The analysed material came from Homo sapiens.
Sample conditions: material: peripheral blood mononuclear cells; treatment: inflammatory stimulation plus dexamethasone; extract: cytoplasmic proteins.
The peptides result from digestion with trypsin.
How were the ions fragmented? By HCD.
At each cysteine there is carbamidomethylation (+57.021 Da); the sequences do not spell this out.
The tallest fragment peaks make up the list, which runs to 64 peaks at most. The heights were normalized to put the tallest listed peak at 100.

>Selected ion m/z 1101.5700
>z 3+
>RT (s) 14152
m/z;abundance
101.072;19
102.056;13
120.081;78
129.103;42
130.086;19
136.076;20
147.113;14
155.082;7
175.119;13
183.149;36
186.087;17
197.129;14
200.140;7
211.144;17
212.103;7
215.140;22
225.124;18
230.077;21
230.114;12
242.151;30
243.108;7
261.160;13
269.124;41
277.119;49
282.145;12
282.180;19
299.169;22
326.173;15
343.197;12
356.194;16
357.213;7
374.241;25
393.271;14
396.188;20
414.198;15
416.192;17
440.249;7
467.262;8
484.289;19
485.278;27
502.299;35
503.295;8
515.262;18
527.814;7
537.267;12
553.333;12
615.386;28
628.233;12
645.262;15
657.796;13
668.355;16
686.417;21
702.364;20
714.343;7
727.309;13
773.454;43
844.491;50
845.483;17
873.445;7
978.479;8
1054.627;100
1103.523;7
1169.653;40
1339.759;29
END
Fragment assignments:
m/z 147.11: y1+ +K
m/z 374.24: y3+ +NL
m/z 502.30: y4+ +Q
m/z 615.39: y5+ +I
m/z 686.42: y6+ +A
m/z 773.45: y7+ +S
m/z 844.49: y8+ +A
m/z 1054.63: y10+ +PI
m/z 527.81: y10++
m/z 1169.65: y11+ +D
m/z 1339.76: y13+ +GI
m/z 230.08: b2+ +DN
m/z 645.26: b6+
m/z 129.10: y1-H2O+
m/z 130.09: y1-NH3+
m/z 357.21: y3-NH3+
m/z 484.29: y4-H2O+
m/z 485.28: y4-NH3+
m/z 628.23: b6-NH3+
m/z 727.31: b7-NH3+
m/z 657.80: b12-H2O++
m/z 714.34: b13-H2O++
m/z 155.08: int. PG
m/z 183.15: int. PI-CO
m/z 186.09: int. QG
m/z 197.13: int. TL-H2O
m/z 211.14: int. PI
m/z 212.10: int. NP
m/z 215.14: int. TL
m/z 230.11: int. ASA
m/z 242.15: int. IQ
m/z 243.11: int. QN
m/z 261.16: int. LF
m/z 269.12: int. NPG
m/z 277.12: int. FE
m/z 282.18: int. PIA
m/z 299.17: int. IQG
m/z 326.17: int. IDP
m/z 343.20: int. IASA
m/z 356.19: int. IQN
m/z 414.20: int. QGID
m/z 416.19: int. PGNF
m/z 440.25: int. PIASA
m/z 515.26: int. PGNFV
m/z 553.33: int. PIASAI
m/z 101.07: immonium Q
m/z 102.06: immonium E
m/z 120.08: immonium F
Peptide: DNPGNFVKTEETLFEIQGIDPIASAIQNLK picked at isotope +1
Posterior probability: 90%
Alternatives: none
Chemical formula: C147H233N37O49; Calculated mass: 3300.6878 Da; Explained intensity: 84%; Backbone bonds with an ion: 12 of 29; Protein: TRAF family member-associated NF-kappa-B activator (TANK, Q92844)